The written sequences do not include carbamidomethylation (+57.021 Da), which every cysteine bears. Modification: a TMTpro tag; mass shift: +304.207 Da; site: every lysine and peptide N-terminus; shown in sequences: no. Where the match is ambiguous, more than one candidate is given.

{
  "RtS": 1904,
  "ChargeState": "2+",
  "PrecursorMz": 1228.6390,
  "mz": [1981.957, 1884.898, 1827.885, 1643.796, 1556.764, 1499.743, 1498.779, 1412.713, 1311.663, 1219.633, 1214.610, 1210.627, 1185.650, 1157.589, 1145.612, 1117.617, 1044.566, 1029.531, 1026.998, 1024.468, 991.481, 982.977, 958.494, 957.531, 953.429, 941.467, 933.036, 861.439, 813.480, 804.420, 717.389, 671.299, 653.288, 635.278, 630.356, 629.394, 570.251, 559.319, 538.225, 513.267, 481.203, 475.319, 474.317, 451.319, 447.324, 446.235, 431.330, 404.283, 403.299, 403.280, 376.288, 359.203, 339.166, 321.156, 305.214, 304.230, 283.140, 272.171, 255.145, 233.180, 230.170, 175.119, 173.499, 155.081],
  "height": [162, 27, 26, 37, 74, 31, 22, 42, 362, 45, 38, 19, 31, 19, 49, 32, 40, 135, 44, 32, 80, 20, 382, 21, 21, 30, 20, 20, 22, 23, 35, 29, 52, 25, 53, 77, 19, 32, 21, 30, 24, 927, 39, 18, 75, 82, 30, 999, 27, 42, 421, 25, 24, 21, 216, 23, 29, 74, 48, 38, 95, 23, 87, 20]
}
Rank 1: VAPGPSSGSTPGQAPGSSALSSPR (0.99)
Modified residues: only the fixed ones
Chemical formula: C97[13C]7H171N29[15N]2O37
Calculated monoisotopic mass: 2455.2628 Da
Mass error: +0.3 ppm
Intensity explained: 87%
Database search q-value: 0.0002
Interpreted peaks:
internal PG: 155.081
y1: 175.119
y2-17: 255.145
y2: 272.171
internal PGQ: 283.140
cleaved tag: 305.214
internal PGPS: 339.166
y3: 359.203
a1: 376.288
b1: 404.283
y4: 446.235
a2: 447.324
b2: 475.319
internal PGSSAL: 513.267
y5: 559.319
b4: 629.394
y6: 630.356
y7: 717.389
y8: 804.420
b6: 813.480
y9: 861.439
y10-17: 941.467
b8: 957.531
y10: 958.494
y22-17^2: 982.977
y22^2: 991.481
y23^2: 1026.998
y11: 1029.531
b9: 1044.566
a10: 1117.617
b10: 1145.612
y12: 1157.589
y13: 1214.610
parent-18^2: 1219.633
y14: 1311.663
y15: 1412.713
b14: 1498.779
y16: 1499.743
y17: 1556.764
y18: 1643.796
y20: 1827.885
y21: 1884.898
y22: 1981.957

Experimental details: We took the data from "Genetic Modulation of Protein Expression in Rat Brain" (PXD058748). The origin of the sample is Rattus norvegicus. The sample: material: whole brain. Cleaved with trypsin. Note that the data were acquired on Orbitrap Fusion with HCD fragmentation.